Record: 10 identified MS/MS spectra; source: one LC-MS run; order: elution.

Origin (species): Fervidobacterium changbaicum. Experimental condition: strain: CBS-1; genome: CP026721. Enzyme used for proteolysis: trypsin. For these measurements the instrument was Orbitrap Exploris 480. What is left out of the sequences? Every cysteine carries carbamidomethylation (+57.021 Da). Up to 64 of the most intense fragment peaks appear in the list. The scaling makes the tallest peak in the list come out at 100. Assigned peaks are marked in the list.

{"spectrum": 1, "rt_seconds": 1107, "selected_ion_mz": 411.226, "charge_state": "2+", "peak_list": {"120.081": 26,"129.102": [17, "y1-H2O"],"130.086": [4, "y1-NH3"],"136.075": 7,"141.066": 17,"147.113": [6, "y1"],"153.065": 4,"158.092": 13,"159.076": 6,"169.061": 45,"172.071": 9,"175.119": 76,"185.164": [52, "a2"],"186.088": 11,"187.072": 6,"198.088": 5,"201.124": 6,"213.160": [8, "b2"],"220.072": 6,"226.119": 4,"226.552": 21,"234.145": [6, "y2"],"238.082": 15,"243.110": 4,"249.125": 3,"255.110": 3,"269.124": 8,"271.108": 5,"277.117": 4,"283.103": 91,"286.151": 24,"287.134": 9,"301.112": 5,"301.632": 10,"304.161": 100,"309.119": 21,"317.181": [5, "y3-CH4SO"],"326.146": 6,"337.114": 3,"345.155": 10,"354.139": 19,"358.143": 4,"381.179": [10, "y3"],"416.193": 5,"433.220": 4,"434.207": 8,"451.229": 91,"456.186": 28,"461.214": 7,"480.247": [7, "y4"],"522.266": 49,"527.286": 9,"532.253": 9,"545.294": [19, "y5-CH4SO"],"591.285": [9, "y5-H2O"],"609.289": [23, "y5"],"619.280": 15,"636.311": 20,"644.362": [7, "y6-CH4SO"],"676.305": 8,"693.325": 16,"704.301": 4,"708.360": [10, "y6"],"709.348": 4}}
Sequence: LVEVM(ox)SK
Match confidence: 90%
Alternatives: none
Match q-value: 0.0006; Taxon: Fervidobacterium changbaicum

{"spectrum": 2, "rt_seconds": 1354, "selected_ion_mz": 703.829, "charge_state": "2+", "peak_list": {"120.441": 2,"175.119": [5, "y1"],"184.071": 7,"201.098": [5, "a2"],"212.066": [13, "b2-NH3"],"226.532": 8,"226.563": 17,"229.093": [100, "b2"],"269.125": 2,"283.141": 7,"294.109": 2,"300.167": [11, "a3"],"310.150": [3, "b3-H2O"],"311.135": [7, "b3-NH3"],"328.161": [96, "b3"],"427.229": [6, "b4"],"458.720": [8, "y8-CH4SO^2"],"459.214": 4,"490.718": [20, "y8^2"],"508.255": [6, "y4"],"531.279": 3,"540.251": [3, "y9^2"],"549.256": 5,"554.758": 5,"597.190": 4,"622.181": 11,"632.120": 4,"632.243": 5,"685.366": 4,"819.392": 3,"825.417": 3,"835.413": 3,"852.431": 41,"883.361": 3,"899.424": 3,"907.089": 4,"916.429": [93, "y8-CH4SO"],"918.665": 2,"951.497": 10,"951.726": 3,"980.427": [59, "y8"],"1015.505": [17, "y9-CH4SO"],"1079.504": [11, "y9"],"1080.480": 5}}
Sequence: NNVVPNM(ox)NVM(ox)SR
Match confidence: 99%
Alternatives: none
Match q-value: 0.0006; Taxon: Fervidobacterium changbaicum

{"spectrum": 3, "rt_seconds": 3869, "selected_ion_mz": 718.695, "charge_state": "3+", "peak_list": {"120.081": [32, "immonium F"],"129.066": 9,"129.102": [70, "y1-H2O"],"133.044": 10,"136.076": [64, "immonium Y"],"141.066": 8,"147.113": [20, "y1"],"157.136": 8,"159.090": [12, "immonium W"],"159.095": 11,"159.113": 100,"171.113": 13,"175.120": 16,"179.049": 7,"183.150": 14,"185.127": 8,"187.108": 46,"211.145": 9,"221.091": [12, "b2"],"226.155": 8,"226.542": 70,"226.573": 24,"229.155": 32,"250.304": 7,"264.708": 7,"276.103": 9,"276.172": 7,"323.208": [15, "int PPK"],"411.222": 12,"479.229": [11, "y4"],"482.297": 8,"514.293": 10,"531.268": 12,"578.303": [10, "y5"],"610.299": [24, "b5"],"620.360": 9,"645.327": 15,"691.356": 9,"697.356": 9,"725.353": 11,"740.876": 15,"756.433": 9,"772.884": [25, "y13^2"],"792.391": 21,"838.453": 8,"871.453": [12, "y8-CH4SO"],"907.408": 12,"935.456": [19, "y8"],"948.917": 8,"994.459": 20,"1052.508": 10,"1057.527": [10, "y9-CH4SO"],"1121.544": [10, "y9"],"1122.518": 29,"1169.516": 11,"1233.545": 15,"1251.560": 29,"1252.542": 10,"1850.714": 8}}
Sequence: YGFKNPPKTWDELVNM(ox)AK
Match confidence: 90%
Alternatives: none
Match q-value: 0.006; Taxon: Fervidobacterium changbaicum
Likely also present: SVEGASDFSFTYK [z=2] - b2 187.11, y3 411.22, y5 645.33, y6 792.39, y8 994.46, y10 1122.52, y11 1251.56

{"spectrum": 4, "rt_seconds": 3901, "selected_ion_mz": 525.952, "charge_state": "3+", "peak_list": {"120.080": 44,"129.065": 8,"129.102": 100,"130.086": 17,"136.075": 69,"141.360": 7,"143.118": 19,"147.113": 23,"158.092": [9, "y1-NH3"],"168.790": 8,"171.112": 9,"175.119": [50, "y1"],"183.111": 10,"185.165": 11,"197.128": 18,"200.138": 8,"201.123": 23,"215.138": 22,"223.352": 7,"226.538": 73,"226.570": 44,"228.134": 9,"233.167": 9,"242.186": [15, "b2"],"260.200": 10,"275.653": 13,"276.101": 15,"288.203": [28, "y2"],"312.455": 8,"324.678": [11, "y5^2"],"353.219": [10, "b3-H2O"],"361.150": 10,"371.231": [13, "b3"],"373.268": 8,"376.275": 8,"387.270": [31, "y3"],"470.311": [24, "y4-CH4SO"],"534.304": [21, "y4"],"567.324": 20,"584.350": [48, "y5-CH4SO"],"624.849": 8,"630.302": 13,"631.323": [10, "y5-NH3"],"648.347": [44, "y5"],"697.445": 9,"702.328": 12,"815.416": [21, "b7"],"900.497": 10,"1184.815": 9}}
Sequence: LKEISDELNM(ox)VIR
Match confidence: 99%
Alternatives: none
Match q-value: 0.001; Taxon: Fervidobacterium changbaicum

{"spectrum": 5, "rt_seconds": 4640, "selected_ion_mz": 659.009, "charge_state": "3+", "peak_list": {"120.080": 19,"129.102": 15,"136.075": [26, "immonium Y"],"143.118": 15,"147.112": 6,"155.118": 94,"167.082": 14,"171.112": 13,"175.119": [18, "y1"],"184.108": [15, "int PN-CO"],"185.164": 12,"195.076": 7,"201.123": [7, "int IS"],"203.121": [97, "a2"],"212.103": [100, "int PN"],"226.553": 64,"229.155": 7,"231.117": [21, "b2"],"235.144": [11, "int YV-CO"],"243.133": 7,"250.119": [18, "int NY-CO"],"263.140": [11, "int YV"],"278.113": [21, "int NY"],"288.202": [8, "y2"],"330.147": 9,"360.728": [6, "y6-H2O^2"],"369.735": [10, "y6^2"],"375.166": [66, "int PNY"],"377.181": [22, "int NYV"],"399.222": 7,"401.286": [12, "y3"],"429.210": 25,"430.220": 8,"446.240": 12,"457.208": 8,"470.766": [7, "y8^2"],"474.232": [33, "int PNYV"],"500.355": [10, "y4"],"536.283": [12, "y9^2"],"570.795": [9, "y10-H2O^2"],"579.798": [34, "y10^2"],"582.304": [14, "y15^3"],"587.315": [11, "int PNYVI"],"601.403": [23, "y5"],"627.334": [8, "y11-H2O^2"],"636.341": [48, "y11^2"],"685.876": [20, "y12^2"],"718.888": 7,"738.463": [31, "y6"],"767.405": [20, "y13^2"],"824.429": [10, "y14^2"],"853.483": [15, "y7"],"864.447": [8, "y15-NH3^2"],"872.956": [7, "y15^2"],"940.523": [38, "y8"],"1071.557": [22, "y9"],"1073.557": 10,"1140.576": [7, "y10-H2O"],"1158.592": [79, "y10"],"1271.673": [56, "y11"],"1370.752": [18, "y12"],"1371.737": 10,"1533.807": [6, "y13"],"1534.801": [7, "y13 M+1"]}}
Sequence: VMPNYVISMSDHTVILR
Match confidence: 99%
Alternatives: none
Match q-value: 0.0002; Taxon: Fervidobacterium changbaicum

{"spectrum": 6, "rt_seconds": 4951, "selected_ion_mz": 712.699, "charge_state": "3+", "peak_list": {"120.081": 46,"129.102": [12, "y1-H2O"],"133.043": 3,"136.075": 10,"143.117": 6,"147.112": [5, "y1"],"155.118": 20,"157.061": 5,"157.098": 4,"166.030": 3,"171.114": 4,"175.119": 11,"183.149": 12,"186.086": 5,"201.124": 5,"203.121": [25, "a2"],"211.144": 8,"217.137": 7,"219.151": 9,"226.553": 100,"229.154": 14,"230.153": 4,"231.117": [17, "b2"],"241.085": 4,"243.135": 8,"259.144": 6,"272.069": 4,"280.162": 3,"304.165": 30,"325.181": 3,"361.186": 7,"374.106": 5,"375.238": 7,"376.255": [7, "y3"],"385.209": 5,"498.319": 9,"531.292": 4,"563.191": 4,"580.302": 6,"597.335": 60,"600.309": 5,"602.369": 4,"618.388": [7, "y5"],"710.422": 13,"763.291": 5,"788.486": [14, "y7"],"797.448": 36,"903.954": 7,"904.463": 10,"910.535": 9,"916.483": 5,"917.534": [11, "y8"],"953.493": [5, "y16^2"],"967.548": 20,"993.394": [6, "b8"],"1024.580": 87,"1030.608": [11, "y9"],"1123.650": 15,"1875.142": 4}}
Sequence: VMLEM(ox)DEELLEGIEITKK
Match confidence: 90%
Alternatives: none
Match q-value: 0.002; Taxon: Fervidobacterium changbaicum

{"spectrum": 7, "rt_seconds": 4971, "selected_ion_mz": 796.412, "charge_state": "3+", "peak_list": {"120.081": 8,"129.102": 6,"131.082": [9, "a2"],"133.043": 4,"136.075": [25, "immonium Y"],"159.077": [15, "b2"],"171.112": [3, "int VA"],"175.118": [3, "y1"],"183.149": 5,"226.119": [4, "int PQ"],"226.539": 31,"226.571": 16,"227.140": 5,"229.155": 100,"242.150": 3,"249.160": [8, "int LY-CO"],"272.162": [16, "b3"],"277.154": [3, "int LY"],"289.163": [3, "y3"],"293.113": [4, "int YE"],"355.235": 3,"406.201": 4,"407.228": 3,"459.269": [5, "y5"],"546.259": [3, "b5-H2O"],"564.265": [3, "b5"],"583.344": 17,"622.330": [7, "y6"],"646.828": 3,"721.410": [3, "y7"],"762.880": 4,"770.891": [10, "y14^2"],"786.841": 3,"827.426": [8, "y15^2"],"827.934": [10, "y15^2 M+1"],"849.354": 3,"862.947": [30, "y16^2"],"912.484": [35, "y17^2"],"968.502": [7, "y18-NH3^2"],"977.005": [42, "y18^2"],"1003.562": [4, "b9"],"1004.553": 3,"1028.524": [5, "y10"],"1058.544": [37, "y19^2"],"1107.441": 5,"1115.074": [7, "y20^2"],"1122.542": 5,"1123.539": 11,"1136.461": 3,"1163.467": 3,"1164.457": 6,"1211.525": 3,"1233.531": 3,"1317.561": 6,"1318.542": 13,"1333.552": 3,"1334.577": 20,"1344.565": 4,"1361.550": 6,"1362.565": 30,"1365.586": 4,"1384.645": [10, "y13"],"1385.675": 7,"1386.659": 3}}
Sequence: SALYEVALRPQMGSYVYGLGGR
Match confidence: 99%
Alternatives: none
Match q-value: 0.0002; Taxon: Fervidobacterium changbaicum

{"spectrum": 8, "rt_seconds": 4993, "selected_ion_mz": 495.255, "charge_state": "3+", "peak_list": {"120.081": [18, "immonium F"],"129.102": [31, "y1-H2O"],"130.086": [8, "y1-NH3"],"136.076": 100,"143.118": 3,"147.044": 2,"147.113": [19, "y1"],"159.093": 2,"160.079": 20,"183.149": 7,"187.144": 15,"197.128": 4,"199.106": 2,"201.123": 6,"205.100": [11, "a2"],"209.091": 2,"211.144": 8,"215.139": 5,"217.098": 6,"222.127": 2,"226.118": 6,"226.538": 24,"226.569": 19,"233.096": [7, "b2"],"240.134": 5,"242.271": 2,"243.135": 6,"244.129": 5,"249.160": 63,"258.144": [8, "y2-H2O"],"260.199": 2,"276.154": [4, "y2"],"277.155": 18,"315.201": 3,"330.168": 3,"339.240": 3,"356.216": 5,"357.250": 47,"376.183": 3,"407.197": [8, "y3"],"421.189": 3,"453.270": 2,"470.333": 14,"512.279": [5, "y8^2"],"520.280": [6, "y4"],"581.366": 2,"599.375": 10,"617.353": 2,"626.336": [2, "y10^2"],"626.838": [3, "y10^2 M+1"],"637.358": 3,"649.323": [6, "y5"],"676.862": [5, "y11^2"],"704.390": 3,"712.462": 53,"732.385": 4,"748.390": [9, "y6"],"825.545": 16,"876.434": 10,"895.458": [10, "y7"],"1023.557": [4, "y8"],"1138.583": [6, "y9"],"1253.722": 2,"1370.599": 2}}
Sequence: MTLDKFVEIMEK
Match confidence: 99%
Alternatives: none
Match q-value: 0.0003; Taxon: Fervidobacterium changbaicum

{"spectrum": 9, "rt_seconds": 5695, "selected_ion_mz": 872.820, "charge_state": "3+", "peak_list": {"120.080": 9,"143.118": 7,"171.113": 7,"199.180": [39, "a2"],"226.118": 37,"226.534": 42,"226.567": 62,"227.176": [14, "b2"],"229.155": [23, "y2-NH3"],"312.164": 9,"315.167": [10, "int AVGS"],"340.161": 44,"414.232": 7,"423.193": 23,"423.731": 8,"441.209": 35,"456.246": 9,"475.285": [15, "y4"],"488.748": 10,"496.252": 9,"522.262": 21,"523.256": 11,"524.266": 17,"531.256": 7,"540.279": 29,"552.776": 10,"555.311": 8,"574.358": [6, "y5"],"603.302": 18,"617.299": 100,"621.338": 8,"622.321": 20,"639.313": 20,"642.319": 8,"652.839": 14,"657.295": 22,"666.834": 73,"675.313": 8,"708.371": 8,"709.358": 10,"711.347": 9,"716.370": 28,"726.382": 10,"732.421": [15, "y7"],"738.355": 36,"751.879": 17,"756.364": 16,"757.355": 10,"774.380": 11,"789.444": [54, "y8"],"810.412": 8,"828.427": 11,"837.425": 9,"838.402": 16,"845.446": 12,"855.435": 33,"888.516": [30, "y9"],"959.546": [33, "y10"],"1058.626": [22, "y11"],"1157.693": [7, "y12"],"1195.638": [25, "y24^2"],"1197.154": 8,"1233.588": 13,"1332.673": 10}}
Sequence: IIPPLITGHEMAGEVVAVGSAVTQVK
Match confidence: 90%
Alternatives: none
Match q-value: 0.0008; Taxon: Fervidobacterium changbaicum

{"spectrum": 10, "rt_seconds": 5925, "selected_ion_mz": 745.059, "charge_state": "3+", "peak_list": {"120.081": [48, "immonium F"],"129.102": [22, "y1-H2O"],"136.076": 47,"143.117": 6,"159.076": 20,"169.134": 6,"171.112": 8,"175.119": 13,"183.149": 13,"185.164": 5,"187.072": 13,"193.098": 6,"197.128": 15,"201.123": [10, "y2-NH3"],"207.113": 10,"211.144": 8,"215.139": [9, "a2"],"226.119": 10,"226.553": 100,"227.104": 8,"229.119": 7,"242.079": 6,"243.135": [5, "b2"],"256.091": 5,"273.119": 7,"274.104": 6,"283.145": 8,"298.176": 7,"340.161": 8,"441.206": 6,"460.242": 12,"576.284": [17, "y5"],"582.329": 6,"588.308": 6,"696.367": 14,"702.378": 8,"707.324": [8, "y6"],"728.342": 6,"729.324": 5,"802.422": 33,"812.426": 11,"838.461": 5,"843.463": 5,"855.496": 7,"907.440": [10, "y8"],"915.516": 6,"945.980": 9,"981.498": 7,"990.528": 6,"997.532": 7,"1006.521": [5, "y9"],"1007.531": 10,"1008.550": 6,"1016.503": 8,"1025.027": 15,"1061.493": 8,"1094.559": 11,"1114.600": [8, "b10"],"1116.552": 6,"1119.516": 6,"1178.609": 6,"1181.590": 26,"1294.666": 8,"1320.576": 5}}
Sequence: EIGVDPKDIFLVSIMPCTAK
Match confidence: 90%
Alternatives: none
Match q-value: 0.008; Taxon: Fervidobacterium changbaicum